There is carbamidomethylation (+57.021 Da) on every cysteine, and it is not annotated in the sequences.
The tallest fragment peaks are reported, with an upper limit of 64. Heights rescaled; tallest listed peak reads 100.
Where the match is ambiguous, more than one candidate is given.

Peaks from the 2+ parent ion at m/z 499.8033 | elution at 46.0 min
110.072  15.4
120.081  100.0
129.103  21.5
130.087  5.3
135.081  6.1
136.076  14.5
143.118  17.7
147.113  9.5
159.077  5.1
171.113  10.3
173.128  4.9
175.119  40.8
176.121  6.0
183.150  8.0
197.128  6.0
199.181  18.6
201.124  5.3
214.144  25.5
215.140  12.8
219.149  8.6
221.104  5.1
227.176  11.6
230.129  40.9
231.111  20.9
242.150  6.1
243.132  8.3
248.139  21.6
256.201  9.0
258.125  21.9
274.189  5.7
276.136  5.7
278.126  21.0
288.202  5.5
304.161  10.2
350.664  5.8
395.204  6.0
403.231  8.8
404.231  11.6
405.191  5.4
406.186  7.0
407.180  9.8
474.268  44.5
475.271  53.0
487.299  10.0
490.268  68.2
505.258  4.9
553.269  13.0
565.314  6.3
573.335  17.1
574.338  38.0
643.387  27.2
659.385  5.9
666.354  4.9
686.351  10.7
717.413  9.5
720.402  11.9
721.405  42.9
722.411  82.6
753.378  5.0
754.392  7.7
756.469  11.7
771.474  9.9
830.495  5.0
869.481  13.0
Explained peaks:
ion	m/z
y_1+	175.119
y_1+ M+1	176.121
a_2+	215.140
b_2+	243.132
y_2+	274.189
y_4+	487.299
y_6+	643.387
y_7+	756.469
Shortlist:
#1 ELIGVVNVR	90%
Formula: C44H79N13O13
Theoretical neutral mass: 997.5920 Da
Intensity explained: 11%
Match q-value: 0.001
Protein: Protein RFT1 homolog (rft1, E7EXE6)
Position in protein: 42-50
Organism: Danio rerio
Precursor neutral mass: 997.592 Da
Stretches of unproven order: E1-L2, G4-V5, V6-N7
Probable co-eluting peptide: QFFVAVER [z=2] - b_2+ 276.136, y_2+ 304.161, y_3+ 403.231, y_4+ 474.268, y_5+ 573.335, y_6+ 720.402

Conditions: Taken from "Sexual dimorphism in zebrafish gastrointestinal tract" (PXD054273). Sampled organism(s): Danio rerio. The sample: material: gastrointestinal tract. The sample was digested using trypsin. The peptide ions were fragmented by HCD; the mass spectrometer was Q Exactive HF.